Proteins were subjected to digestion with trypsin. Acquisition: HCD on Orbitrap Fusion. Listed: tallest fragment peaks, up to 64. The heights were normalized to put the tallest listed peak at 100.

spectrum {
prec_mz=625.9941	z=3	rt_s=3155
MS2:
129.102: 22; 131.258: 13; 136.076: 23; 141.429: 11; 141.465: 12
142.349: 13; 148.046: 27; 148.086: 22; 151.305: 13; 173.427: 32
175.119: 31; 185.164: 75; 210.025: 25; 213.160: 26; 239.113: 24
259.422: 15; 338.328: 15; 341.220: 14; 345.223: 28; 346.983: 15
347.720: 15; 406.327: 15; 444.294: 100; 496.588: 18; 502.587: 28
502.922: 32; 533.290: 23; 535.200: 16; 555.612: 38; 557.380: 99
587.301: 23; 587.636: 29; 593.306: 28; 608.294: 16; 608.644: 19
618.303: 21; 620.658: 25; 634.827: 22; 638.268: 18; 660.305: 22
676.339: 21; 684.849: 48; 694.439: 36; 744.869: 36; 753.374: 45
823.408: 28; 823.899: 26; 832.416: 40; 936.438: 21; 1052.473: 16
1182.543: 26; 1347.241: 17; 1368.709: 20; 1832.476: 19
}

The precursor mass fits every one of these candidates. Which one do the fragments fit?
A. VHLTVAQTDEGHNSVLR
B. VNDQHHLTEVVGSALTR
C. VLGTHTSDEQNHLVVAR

Answer: C (VLGTHTSDEQNHLVVAR). Matched b and y ions by option: 1 for A, 1 for B and 14 for C.

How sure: very high, 99%
Marked peaks: 175.119 = y1 | 185.164 = a2 | 213.160 = b2 | 239.113 = internal TH | 345.223 = y3 | 347.720 = y6++ | 444.294 = y4 | 533.290 = y9++ | 557.380 = y5 | 660.305 = b12++ | 676.339 = y12-NH3++ | 684.849 = y12++ | 694.439 = y6 | 744.869 = y13-NH3++ | 753.374 = y13++ | 823.408 = y15-H2O++ | 823.899 = y15-NH3++ | 832.416 = y15++ | 1182.543 = b11 | 1368.709 = y12